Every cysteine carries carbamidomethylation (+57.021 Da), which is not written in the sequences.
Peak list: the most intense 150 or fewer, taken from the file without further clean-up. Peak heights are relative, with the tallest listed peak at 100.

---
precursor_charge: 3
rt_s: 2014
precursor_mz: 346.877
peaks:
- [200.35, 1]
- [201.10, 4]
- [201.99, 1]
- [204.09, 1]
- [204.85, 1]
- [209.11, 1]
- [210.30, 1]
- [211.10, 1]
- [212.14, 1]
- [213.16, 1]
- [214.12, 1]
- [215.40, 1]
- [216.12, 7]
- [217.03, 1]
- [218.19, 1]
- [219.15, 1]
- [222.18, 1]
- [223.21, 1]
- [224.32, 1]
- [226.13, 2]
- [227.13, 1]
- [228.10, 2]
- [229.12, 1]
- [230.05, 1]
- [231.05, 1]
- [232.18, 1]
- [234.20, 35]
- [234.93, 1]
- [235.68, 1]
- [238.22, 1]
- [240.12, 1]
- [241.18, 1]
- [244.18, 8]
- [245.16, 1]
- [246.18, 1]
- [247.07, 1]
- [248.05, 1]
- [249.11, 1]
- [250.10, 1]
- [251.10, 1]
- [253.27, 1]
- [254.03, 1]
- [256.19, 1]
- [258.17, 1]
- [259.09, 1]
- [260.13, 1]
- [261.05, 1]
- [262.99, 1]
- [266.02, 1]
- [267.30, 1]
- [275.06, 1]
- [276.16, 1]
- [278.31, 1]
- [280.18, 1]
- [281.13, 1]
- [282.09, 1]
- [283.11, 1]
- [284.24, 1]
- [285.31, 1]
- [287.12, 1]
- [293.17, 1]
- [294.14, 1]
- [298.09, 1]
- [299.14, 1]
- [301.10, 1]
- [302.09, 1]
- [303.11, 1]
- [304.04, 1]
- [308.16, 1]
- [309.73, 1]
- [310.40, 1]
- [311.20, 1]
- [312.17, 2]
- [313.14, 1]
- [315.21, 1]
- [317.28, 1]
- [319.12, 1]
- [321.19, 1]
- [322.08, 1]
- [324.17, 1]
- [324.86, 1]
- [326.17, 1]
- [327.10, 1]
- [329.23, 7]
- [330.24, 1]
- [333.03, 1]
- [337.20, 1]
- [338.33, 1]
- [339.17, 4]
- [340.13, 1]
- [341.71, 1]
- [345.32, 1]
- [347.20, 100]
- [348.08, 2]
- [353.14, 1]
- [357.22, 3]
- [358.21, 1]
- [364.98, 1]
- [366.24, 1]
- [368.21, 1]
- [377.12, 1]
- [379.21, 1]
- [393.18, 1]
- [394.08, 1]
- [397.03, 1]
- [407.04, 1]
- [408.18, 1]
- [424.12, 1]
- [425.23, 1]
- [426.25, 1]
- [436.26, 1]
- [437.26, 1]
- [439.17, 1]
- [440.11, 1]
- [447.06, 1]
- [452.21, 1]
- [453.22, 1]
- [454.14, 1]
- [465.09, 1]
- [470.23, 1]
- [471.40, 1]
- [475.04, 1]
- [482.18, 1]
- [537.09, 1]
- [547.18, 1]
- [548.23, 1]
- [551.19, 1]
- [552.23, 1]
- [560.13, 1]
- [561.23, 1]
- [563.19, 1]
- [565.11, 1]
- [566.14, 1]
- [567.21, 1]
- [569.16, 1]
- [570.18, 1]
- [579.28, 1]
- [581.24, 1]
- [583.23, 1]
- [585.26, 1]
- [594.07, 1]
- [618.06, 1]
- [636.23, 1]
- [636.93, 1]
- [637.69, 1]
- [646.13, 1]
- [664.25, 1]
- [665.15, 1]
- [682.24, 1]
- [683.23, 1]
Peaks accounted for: 244.18 (y2) | 329.23 (a3) | 226.13 (y2-H2O) | 240.12 (b2-H2O) | 258.17 (b2)
Ranking:
1. EKVPDLLPK 99%
PTMs: none; Theoretical neutral mass: 1037.6121 Da; Explained intensity: 9%; Bonds covered: 2 of 8; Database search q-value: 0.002; Organism: Bacillus subtilis; Measured neutral mass: 1037.609 Da

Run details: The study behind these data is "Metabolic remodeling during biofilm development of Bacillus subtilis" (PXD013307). Derived from Bacillus subtilis subsp. subtilis NCIB 3610 = ATCC 6051 = DSM 10. Experimental condition: strain: NCIB 3610; material: pellicle biofilm cells; time: 28 h. The digest was prepared with trypsin. Peptide fragmentation: HCD. Fragment tolerance: 0.5 m/z.